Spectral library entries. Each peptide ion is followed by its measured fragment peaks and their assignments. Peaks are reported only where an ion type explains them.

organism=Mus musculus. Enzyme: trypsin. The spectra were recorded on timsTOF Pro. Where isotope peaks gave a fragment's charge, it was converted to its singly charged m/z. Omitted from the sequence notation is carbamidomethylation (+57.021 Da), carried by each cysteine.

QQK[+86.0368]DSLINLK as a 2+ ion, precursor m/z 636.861
(257.124, 2)[b2] (260.195, 3)[y2] (374.238, 15)[y3] (454.227, 9)[b3-NH3] (471.252, 4)[b3]
(487.323, 11)[y4] (568.275, 3)[b4-H2O] (569.252, 10)[b4-NH3] (600.405, 6)[y5] (656.292, 6)[b5-NH3]
(687.441, 20)[y6] (768.380, 5)[b6-H2O] (769.371, 5)[b6-NH3] (786.397, 6)[b6] (802.464, 44)[y7]
(881.472, 2)[b7-H2O] (882.456, 8)[b7-NH3] (1013.528, 5)[b8] (1016.596, 38)[y8] (1272.716, 100)[precursor]
Match probability: 0.90

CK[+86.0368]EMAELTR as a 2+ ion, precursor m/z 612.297
(375.170, 3)[b2] (487.188, 1)[b3-NH3] (504.212, 2)[b3] (518.293, 3)[y4] (589.331, 5)[y5]
(635.250, 2)[b4] (720.368, 8)[y6] (835.333, 1)[b6] (849.414, 16)[y7] (1063.544, 1)[y8]
(1223.576, 100)[precursor]
Match probability: 0.90